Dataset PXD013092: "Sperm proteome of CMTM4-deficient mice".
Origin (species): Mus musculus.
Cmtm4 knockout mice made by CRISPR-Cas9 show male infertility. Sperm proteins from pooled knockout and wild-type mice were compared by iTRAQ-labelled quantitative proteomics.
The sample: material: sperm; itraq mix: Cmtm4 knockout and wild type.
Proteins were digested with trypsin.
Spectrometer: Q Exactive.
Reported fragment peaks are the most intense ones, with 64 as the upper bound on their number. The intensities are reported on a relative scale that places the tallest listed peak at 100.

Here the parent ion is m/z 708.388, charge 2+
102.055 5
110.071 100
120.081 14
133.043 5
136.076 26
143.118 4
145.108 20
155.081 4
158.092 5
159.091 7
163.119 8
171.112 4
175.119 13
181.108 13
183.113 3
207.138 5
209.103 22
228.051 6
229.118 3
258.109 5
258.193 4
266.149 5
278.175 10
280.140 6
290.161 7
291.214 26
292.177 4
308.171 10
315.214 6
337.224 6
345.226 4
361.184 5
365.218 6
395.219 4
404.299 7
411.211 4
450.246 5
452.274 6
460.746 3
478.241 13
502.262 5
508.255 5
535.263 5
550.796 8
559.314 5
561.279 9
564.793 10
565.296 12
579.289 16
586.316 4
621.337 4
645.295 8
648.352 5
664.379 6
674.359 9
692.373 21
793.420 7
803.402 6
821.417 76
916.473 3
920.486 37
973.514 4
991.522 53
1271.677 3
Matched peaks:
ion	m/z
b1 +(+144.10)-F	292.177
b3 +GE	478.241
b4 +T	579.289
b5 +L	692.373
b6 +E	821.417
b7 +V	920.486
b8 +A	991.522
b9^2+ +H	564.793
b4-H2O	561.279
b5-H2O	674.359
b6-H2O	803.402
b8-H2O	973.514
a3	450.246
a5	664.379
a6	793.420
int. VA-CO	143.118
int. VA	171.112
int. AH-CO	181.108
int. AH	209.103
int. EV	229.118
int. AHA	280.140
int. VAH	308.171
immonium E	102.055
immonium H	110.071
immonium F	120.081
cleaved tag	145.108
b9^2+ isotope	565.296
Best candidate: (+144.10)-FGETLEVAHAVV (99%)
Elemental formula: C62[13C]3H102N15[15N]O19
Calculated mass: 1414.7578 Da
Cleavages seen: 8 of 11
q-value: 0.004
From protein: 3-oxoacyl-[acyl-carrier-protein] reductase (Cbr4, Q91VT4)
Protein's organism: Mus musculus
Measured neutral mass: 1414.761 Da
Order not shown by the fragments: G2-E3, A10-V12